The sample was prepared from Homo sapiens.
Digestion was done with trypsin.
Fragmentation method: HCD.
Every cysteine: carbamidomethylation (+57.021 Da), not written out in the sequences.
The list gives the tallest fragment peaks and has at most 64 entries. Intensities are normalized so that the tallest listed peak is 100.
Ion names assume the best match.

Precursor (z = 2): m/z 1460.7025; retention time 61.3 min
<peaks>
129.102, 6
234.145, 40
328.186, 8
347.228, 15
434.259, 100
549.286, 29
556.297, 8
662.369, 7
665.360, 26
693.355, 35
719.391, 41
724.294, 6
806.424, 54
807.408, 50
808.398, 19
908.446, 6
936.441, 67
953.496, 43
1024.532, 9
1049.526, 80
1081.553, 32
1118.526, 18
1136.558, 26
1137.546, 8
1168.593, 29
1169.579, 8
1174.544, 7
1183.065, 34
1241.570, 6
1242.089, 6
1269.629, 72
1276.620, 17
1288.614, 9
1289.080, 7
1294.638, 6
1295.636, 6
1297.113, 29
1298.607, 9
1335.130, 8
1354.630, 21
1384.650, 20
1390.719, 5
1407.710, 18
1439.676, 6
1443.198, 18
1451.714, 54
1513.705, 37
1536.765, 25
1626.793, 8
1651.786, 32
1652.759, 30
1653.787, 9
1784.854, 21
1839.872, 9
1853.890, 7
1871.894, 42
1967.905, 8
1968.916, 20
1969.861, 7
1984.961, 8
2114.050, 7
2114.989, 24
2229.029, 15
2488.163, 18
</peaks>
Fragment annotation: 129.102 (y1-H2O); 234.145 (y2); 328.186 (b3); 347.228 (y3); 434.259 (y4); 549.286 (y5); 556.297 (b5); 662.369 (y6); 665.360 (a6); 693.355 (b6); 719.391 (y7); 806.424 (y8); 807.408 (b7); 908.446 (a8); 936.441 (b8); 953.496 (y9); 1024.532 (y10); 1049.526 (b9); 1081.553 (y11); 1136.558 (b10); 1168.593 (y12); 1174.544 (y23-NH3++); 1183.065 (y23++); 1269.629 (y13); 1276.620 (b12-H2O); 1288.614 (y25-NH3++); 1294.638 (b12); 1295.636 (b12 M+1); 1297.113 (y25++); 1335.130 (b26-H2O++); 1354.630 (y26++); 1384.650 (y14); 1407.710 (b13); 1451.714 (precursor-H2O++); 1513.705 (y15); 1536.765 (b14); 1626.793 (y16); 1651.786 (b15); 1784.854 (y18); 1839.872 (b17); 1853.890 (y19-H2O); 1871.894 (y19); 1967.905 (b19); 1984.961 (y20); 2114.989 (b20)
Peptide matches:
* VLDLDHNEISGTIEDTSGAFSGLDSLSK, secure
Molecular formula: C124H198N32O49; Precursor error: -2.8 ppm; Explained intensity: 85%; Backbone bonds with an ion: 23 of 27; Protein's organism: Homo sapiens; Measured neutral mass: 2919.390 Da